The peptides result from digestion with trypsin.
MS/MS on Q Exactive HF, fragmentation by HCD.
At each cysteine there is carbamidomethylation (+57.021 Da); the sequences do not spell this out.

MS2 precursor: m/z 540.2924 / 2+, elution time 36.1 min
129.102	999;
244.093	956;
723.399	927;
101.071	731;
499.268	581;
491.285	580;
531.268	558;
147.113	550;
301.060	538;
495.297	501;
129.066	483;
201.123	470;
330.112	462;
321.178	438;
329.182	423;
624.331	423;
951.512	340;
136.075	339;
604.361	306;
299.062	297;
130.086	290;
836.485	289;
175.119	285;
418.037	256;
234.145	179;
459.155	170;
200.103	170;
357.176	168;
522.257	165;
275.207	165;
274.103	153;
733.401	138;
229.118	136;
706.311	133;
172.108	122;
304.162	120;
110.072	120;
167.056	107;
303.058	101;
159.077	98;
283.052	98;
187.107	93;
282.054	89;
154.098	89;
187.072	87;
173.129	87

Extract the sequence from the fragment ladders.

The precursor's neutral mass is 1078.570 Da, given m/z 540.2924 and charge 2+.

y-ion series, C-terminus onward, starting at 19.018 (water plus a proton):
y1 147.113: +128.095 = K
y2 275.207: +128.094 = K
y4 495.297: +220.090 = a gap that fits G + Y (order open)
y5 624.331: +129.034 = E
y6 723.399: +99.068 = V
y7 836.485: +113.086 = L/I
y8 951.512: +115.027 = D
From the final y ion to the whole peptide (MH+): 128.07 = a gap that fits Q, or A + G (order open)

The b series goes from the N-terminus, and its starting value is a proton (1.007):
b 129.066: +128.059 = a gap that fits Q, or A + G (order open)
b 244.093: +115.027 = D
b 357.176: +113.083 = L/I

These singly charged ions give only part of the sequence: [128.059]DLVE[220.090]KK. L is written for L/I.

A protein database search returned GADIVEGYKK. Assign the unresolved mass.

The gap of 128.059 is GA, calculated 128.059.
The gap of 220.090 is GY, calculated 220.085.
The whole peptide comes to 1078.566 Da, against 1078.570 measured.

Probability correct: 0.99
Identified fragments:
101.071 a2
129.066 b2
129.102 y1-H2O
130.086 y1-NH3
136.075 imm. Y
147.113 y1
159.077 internal AD-CO
187.072 internal AD
201.123 internal DI-CO
229.118 internal DI
244.093 b3
275.207 y2
304.162 y5-NH3++
329.182 a4
357.176 b4
495.297 y4
624.331 y5
723.399 y6
836.485 y7
951.512 y8